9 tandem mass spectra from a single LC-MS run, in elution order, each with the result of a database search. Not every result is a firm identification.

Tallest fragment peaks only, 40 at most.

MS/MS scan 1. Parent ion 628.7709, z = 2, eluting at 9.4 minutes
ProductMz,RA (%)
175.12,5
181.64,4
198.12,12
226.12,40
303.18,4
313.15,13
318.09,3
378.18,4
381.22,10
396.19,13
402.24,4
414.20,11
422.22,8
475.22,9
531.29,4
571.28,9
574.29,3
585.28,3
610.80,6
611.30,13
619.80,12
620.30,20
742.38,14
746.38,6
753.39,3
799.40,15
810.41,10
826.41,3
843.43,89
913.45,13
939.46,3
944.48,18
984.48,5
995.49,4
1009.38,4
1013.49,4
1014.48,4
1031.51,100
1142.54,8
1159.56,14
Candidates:
- DSDEGSGLDPHK	more likely than not
Observed mass: 1255.527 Da
What each peak is: y3 (381.22), y7 (753.39), y8 (810.41), y9 (939.46), b3 (318.09)

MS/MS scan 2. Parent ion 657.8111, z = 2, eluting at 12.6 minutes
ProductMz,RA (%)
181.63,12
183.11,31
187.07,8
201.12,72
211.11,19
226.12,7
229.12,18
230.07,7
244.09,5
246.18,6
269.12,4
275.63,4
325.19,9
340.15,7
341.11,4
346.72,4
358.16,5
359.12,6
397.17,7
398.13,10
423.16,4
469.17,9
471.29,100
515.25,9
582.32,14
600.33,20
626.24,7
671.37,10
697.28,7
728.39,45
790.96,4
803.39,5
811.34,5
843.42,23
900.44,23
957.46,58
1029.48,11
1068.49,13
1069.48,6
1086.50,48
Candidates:
- EVEGGDGAEPQVK	almost certain
Modified residues: none | Explained intensity: 83% | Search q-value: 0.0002 | Protein: Chromatin structure-remodeling complex protein RSC8 (RSC8, P43609) | Observed mass: 1313.608 Da | Order not shown by the fragments: E1-V2, P10-Q11, V12-K13
What each peak is: y2 (246.18), y4 (471.29), y5 (600.33), y6 (671.37), y7 (728.39), y8 (843.42), y9 (900.44), y10 (957.46), y11 (1086.50), b2 (229.12), b3 (358.16), y5-H2O (582.32), y11-H2O (1068.49), y11-NH3 (1069.48), b2-H2O (211.11), b3-H2O (340.15), b4-H2O (397.17), b7-H2O (626.24), b8-H2O (697.28), a2 (201.12), int. EG (187.07), int. PQ (226.12), int. GGD (230.07), int. EGG (244.09), int. PQV (325.19), int. EGGD (359.12)

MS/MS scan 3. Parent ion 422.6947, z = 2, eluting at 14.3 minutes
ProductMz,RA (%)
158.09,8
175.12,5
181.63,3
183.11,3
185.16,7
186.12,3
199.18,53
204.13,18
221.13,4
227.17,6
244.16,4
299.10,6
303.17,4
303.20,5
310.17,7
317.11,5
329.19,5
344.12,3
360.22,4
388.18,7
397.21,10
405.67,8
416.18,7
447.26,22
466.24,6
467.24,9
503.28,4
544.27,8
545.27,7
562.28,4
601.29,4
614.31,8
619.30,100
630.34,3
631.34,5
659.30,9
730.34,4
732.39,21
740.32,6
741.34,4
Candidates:
- NADFSYK	highly likely
Modified residues: none | Explained intensity: 11% | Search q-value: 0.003 | Protein: Protein RFS1 (RFS1, P38234) | Observed mass: 843.375 Da | Order not shown by the fragments: Y6-K7
What each peak is: y2 (310.17), y3 (397.21), y4 (544.27), y5 (659.30), y6 (730.34), a2 (158.09)

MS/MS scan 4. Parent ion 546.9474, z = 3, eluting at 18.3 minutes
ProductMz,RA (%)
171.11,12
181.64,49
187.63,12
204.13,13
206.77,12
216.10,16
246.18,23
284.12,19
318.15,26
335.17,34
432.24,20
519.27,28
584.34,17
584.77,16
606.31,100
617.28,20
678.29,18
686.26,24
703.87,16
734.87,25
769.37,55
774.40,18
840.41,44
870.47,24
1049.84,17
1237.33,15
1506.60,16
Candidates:
- VADK(cam)ISQAYSSGEVK	more likely than not
Observed mass: 1637.820 Da
What each peak is: y2 (246.18), y4 (432.24), y5 (519.27), y6 (606.31), y7 (769.37), y8 (840.41), y13++ (734.87), b2 (171.11), b5 (584.34), b8 (870.47), int. SQ (216.10)

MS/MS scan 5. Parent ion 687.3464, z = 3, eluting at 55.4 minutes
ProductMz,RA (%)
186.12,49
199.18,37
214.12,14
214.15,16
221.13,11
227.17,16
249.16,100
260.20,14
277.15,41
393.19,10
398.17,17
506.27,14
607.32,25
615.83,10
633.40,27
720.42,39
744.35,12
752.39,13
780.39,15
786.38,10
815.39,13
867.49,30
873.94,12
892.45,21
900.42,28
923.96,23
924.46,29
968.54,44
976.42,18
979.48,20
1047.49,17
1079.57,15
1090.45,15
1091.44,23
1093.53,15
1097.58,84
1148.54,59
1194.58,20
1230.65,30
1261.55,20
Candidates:
- NVTWDDVGGLDEIKEELK	about even
Observed mass: 2059.017 Da
What each peak is: y2 (260.20), y11 (1230.65), y11++ (615.83), y14++ (780.39), y16++ (923.96), b2 (214.12), y11-NH3++ (607.32), a2 (186.12), y16++ isotope (924.46)

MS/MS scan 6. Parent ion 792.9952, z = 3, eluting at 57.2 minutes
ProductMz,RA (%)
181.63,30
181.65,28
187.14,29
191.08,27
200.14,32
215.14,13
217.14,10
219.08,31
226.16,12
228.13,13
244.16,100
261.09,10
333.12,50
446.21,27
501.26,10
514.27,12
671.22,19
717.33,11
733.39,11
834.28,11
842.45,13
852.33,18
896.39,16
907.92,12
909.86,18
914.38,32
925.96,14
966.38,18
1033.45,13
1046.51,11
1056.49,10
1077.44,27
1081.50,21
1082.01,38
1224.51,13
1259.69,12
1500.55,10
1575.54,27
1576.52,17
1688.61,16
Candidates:
- SMNLIDGFDC(cam)FYSTDDHDPK	highly likely
Modified residues: carbamidomethylation on C10 | Explained intensity: 47% | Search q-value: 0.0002 | Protein: Vacuolar v-SNARE NYV1 (NYV1, Q12255) | Observed mass: 2375.964 Da | Order not shown by the fragments: S1-M2, I5-D6, G7-C10, S13-D18, P19-K20
What each peak is: y2 (244.16), y8 (914.38), y9 (1077.44), y10 (1224.51), y14++ (852.33), y16++ (966.38), b2 (219.08), b3 (333.12), b4 (446.21), y2-H2O (226.16), a2 (191.08), int. NL-CO (200.14), int. NL (228.13)

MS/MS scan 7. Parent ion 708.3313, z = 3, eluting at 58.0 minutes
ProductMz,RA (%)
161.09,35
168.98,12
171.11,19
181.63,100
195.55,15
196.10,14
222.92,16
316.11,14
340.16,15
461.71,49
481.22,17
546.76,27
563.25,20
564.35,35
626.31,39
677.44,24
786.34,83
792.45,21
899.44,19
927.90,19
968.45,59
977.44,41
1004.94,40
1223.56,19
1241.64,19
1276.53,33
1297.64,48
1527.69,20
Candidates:
- LGPAEQHLMDMLC(cam)SSGFTK with an M+1 precursor	highly likely
Modified residues: carbamidomethylation on C13 | Explained intensity: 36% | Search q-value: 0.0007 | Protein: Growth regulation protein (WHI2, P12611) | Observed mass: 2121.972 Da (M+1 peak) | Order not shown by the fragments: A4-L8, M9-D10, S14-K19
What each peak is: y6 (626.31), y7 (786.34), y8 (899.44), y11 (1276.53), y16++ (927.90), y18++ (1004.94), b2 (171.11), b10++ (546.76), b11 (1223.56), int. PAEQH (563.25)

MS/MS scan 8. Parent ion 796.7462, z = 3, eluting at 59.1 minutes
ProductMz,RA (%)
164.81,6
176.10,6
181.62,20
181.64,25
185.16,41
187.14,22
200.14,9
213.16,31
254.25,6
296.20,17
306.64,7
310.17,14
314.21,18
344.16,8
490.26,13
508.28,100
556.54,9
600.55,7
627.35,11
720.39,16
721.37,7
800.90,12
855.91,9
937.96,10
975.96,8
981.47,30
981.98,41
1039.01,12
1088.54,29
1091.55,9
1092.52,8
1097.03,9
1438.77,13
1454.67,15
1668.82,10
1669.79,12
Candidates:
- VLTLSFQ(deam)C(cam)PLHNQDLIPTYK	highly likely
Modified residues: deamidation on Q7 and carbamidomethylation on C8 | Explained intensity: 60% | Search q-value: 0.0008 | Protein: Uncharacterized protein YMR160W (YMR160W, Q03823) | Observed mass: 2387.217 Da | Order not shown by the fragments: V1-L2, F6-C8, P9-H11, N12-I16, P17-T18, Y19-K20
What each peak is: y2 (310.17), y4 (508.28), y9 (1091.55), y12 (1438.77), y15++ (937.96), y16++ (981.47), y18++ (1088.54), b2 (213.16), b3 (314.21), y4-H2O (490.26), y14-NH3++ (855.91), b3-H2O (296.20), a2 (185.16), y16++ isotope (981.98)

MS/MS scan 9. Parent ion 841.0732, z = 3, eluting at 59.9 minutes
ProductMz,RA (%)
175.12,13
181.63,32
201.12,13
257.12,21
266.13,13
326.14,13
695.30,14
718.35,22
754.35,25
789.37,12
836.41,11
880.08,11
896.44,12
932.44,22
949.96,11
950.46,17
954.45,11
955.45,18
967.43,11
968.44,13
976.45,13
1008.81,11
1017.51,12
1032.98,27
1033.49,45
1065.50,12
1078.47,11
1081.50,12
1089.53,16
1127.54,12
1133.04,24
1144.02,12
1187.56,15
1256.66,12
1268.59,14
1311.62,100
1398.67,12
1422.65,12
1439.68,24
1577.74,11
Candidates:
- AGQSILC(cam)TIHQ(deam)PSATLFEEFDR	more likely than not
Observed mass: 2520.198 Da
What each peak is: y1 (175.12), y5 (695.30), y7 (955.45), y9 (1127.54), y11 (1311.62), y13 (1577.74), y13++ (789.37), y15++ (896.44), y16++ (976.45), y17++ (1032.98), y18++ (1089.53), y19++ (1133.04), b3 (257.12), y12-H2O (1422.65), y16-H2O++ (967.43), b4-H2O (326.14), int. SI (201.12)

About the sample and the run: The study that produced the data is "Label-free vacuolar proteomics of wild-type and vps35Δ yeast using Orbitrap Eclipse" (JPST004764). The sample material stems from Saccharomyces cerevisiae. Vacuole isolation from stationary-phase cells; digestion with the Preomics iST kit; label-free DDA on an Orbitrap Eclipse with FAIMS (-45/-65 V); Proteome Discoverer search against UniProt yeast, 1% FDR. The sample: strain: BY4741; material: isolated vacuoles; genotype: vps35 deletion; time: stationary phase. Digested with trypsin. Acquisition: HCD on Orbitrap Eclipse.